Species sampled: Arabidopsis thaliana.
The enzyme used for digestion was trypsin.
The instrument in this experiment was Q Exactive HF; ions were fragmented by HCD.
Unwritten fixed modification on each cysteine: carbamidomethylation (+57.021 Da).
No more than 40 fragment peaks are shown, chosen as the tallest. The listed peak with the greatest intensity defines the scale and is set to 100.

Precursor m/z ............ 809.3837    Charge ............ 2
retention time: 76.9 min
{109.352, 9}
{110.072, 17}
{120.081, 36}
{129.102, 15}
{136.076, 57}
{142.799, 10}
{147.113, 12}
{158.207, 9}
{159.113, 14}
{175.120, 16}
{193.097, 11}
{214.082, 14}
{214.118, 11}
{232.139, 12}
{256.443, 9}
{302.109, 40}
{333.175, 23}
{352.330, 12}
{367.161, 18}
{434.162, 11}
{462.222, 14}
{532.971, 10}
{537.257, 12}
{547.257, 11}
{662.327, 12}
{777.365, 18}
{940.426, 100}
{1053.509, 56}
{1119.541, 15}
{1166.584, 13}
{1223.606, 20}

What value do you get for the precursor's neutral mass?
1616.753 Da, i.e. (m/z − 1.00728) × 2.

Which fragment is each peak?
129.102 (y1-H2O), 136.076 (imm(Y)), 147.113 (y1), 214.082 (b3-H2O), 333.175 (y3), 434.162 (b5-H2O), 462.222 (y4), 547.257 (b6-H2O), 662.327 (y6), 777.365 (y7), 940.426 (y8), 1053.509 (y9), 1166.584 (y10), 1223.606 (y11)

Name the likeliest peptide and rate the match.
* SSGYGLIYDTVEN[Deamidated]AK 95%

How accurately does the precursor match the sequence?
The m/z calculates to 809.3858, so the error is -2.6 ppm.